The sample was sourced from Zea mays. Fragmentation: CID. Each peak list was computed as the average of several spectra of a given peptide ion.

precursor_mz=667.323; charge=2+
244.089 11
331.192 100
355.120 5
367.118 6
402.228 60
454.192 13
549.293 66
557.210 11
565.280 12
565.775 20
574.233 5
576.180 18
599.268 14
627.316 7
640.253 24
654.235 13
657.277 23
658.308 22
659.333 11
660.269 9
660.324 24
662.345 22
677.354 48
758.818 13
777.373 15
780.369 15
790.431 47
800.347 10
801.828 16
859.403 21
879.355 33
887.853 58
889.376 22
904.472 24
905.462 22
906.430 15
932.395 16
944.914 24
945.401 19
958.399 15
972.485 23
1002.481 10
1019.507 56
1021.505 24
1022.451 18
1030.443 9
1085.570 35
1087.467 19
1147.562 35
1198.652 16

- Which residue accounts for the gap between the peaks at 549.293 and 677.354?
  The gap amounts to 128.061; the matching residue is glutamine (Q) at residue mass 128.059.

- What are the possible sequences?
  GEQDNLQFAPSK
Confidence: 0.99
Other contenders: none in contention

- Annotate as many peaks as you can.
  y3 = 331.192, y4 = 402.228, y5 = 549.293, y6 = 677.354, y7 = 790.431, y8 = 904.472, y9 = 1019.507, y10 = 1147.562, b6 = 657.277, b8 = 932.395, y6-18 = 659.333, y6-17 = 660.324, y9-17 = 1002.481, y10-18^2+ = 565.280, y10-17^2+ = 565.775, b6-17 = 640.253, p-18^2+ = 658.308, int. QD = 244.089, y8 M+1 = 905.462

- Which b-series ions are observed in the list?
  b6 and b8.

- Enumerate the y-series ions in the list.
  y3, y4, y5, y6, y7, y8, y9 and y10.